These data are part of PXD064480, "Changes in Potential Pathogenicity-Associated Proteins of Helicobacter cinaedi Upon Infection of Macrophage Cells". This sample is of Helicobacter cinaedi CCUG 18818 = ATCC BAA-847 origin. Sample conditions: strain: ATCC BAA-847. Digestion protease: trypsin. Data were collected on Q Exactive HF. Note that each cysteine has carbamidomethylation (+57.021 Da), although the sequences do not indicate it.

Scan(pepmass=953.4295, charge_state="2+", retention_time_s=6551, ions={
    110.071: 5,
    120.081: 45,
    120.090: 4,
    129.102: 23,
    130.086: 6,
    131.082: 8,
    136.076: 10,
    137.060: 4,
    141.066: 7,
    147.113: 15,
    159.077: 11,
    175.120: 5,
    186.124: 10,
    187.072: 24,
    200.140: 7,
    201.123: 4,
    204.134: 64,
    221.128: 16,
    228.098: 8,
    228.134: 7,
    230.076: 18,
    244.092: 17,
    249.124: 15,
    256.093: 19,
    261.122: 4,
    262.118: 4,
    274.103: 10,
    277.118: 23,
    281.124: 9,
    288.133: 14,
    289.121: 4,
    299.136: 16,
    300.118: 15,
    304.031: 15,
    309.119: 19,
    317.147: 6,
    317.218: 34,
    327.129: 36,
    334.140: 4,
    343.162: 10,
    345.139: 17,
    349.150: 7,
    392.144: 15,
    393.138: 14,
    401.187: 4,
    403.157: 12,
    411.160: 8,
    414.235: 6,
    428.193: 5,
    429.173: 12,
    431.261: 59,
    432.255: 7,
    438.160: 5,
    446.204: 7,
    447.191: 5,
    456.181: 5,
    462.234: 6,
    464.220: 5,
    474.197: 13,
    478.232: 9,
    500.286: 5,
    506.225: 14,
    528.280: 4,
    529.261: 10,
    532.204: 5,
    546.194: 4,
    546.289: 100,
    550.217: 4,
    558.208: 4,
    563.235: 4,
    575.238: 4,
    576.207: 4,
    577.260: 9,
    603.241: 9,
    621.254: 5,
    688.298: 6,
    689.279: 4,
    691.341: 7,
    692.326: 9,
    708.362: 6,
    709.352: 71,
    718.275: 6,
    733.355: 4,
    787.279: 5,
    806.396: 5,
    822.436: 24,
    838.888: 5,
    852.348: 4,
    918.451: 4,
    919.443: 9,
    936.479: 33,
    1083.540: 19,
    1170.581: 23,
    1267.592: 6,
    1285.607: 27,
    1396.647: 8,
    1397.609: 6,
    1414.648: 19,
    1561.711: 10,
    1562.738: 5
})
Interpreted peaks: immonium F at 120.08; y1-18 at 129.10; y1-17 at 130.09; immonium Y at 136.08; y1 at 147.11; a2 at 159.08; y2-18 at 186.12; b2 at 187.07; int. NL-28 at 200.14; y2 at 204.13; int. TF-28 at 221.13; int. NL at 228.13; int. N(deam)N at 230.08; b3 at 244.09; int. TF at 249.12; int. DGT-18 at 256.09; int. FN at 262.12; int. DGT at 274.10; int. FE at 277.12; a4 at 317.15; y3 at 317.22; b4-18 at 327.13; int. N(deam)NI at 343.16; b4 at 345.14; int. SFN at 349.15; int. FED at 392.14; int. YN(deam)N at 393.14; y4-17 at 414.24; y4 at 431.26; int. SFNL at 462.23; b5-18 at 474.20; int. NLYN(deam) at 506.23; y5-17 at 529.26; y5 at 546.29; b6-18 at 603.24; b6 at 621.25; y6-17 at 692.33; y6 at 709.35; b7-18 at 718.28; y7 at 822.44; y8 at 936.48; y9 at 1083.54; y10 at 1170.58; y11-18 at 1267.59; y11 at 1285.61; y12-18 at 1396.65; y12 at 1414.65; y13 at 1561.71
Leading candidate: ADGTFEDSFNLYN(deam)NIGK 0.95
Elemental formula: C84H120N20O31
Bonds covered: 15 of 16
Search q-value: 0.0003
Protein: 26 kDa antigen (ahpC, A0AAI8QGK0)
Protein positions: 17-33
Protein's organism: Helicobacter cinaedi
Order taken from the database: A1-D2